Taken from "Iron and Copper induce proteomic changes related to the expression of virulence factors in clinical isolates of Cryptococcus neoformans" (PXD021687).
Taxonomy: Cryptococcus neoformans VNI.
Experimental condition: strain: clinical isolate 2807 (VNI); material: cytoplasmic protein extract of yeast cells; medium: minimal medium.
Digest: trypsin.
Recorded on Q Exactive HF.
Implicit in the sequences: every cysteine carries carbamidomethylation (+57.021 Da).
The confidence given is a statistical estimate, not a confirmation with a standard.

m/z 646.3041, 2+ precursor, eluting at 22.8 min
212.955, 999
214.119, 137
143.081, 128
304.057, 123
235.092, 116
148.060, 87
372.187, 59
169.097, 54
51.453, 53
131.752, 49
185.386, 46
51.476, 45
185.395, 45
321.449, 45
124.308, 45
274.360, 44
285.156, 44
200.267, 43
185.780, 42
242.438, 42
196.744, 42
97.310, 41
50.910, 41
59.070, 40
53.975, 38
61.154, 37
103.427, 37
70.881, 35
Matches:
1. AAAASAEVKEESE (very strong)
Modifications: none | Error: -0.2 ppm | Share of listed intensity explained: 22% | Bond coverage: 6 of 12 | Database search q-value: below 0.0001 | From protein: Large subunit ribosomal protein L28e (CNAG_04068, J9VHC1) | Location: 144-156 | Observed mass: 1290.594 Da | Residues whose order the peaks leave open: A6-E11
Marked peaks: y1 = 148.060; y2 = 235.092; b2 = 143.081; b3 = 214.119; b4 = 285.156; b5 = 372.187